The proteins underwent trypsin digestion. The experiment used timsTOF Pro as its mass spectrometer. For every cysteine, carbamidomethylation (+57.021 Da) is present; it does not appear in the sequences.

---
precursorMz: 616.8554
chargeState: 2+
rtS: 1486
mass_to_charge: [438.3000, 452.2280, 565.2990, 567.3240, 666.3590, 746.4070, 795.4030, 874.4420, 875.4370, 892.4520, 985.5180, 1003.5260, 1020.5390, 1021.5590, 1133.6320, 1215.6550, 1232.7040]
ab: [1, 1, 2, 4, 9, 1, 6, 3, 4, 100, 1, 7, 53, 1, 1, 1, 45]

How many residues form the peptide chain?
10 amino acid residues.

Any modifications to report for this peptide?
Modifications to report: none.

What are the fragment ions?
452.2280 y3
565.2990 y4
666.3590 y5
795.4030 y6
892.4520 y7
1020.5390 y8
1133.6320 y9
567.3240 y9²⁺
438.3000 b4
874.4420 y7-H2O
875.4370 y7-NH3
1003.5260 y8-NH3
1232.7040 parent

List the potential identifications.
VLKPETINYR, probability 99%

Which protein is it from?
DNA-directed RNA polymerase subunit beta' (rpoC, A5FIJ4), residues 38 to 47.